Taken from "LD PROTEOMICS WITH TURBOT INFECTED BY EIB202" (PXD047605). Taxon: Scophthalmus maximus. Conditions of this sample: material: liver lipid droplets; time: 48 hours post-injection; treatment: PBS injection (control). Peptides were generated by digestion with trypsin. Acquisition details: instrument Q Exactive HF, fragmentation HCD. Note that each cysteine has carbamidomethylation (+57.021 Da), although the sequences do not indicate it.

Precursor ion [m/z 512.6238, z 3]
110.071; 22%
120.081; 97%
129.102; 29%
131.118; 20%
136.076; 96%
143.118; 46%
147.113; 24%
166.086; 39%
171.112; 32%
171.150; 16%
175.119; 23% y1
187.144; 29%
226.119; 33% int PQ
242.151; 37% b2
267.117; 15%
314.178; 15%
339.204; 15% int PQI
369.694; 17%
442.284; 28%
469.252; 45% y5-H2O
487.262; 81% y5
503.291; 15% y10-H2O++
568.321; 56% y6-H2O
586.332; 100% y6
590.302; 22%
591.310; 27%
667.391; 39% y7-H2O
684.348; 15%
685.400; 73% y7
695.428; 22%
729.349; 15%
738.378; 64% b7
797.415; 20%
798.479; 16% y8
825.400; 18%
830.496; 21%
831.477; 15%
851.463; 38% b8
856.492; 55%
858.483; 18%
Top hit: LQAEAPQIVVGTPGR [0.90]
Modified residues: none
Calculated monoisotopic mass: 1534.8467 Da
Share of listed intensity explained: 45%
Bonds covered: 6 of 14
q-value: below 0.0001
Residues the ladder does not order: L1-Q2, A3-Q7, G11-G14